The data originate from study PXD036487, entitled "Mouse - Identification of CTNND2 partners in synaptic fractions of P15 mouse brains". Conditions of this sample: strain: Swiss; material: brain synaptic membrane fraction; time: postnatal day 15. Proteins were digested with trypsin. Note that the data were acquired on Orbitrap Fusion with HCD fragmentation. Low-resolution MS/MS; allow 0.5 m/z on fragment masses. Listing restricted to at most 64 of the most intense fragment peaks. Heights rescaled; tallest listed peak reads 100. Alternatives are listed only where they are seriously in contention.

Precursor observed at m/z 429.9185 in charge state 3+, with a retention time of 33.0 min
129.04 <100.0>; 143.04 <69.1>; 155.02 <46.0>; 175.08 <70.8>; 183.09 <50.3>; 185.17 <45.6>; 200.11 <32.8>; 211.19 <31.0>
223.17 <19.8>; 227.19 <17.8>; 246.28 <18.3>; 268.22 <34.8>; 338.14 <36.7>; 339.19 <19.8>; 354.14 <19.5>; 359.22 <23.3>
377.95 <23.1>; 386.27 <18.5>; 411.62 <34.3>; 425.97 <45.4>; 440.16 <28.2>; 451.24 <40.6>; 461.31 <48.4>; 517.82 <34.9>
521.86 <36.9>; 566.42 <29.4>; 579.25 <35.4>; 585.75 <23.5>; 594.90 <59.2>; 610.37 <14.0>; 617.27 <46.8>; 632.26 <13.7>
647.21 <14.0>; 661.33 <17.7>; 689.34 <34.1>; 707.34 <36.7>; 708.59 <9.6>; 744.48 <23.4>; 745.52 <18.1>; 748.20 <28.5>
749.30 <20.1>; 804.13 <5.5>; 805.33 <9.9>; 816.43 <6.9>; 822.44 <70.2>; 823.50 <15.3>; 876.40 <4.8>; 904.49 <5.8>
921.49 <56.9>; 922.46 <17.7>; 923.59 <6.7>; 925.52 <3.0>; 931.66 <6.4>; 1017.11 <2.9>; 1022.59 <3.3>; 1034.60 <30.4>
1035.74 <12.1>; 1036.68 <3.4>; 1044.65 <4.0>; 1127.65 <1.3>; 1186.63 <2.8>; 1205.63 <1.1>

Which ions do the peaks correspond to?
ion	m/z
y1	175.08
y2	338.14
y3	451.24
y4	579.25
y5	707.34
y5^2	354.14
y6	822.44
y6^2	411.62
y7	921.49
y7^2	461.31
y8	1034.60
y8^2	517.82
y9^2	566.42
y9^3	377.95
y10^2	594.90
y7-17	904.49
y10-18^2	585.75
a2	129.04
y6 isotope	823.50
y7 isotope	922.46
y8 isotope	1035.74

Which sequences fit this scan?
VGPLVDKQIYR
Confidence in the match: high
Runners-up: none